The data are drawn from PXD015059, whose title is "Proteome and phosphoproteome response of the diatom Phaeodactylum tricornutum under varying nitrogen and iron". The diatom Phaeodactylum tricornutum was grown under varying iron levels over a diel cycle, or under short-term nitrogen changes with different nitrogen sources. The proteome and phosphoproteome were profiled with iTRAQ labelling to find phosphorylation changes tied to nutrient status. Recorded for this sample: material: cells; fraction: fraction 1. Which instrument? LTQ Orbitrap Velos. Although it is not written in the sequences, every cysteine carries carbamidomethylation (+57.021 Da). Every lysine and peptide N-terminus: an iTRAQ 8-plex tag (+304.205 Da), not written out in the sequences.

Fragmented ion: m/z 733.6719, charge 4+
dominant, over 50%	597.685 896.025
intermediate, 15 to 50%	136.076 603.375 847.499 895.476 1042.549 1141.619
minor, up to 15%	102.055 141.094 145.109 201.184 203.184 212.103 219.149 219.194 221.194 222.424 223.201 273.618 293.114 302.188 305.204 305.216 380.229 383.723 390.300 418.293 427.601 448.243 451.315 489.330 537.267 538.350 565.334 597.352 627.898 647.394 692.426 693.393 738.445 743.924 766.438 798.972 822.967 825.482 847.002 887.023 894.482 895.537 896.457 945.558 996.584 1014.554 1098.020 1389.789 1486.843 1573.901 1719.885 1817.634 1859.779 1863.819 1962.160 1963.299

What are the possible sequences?
LANYEFVPPNVEEELKK, 99%

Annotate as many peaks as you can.
896.025 [y10(2+)], 597.685 [y10(3+)], 1042.549 [b6], 895.476 [b5], 847.499 [y9(2+)], 603.375 [b3], 1141.619 [b7], 136.076 [imm. Y], 451.315 [y1], 766.438 [b4], 418.293 [b1], 565.334 [y9(3+)], 798.972 [y8(2+)], 489.330 [b2], 1014.554 [a6], 212.103 [internal PN], 887.023 [y10-18(2+)], 945.558 [y11(2+)], 738.445 [a4], 102.055 [imm. E], 293.114 [internal YE], 537.267 [internal PPNVE], 390.300 [a1], 627.898 [y5(2+)], 305.216 [tag ion]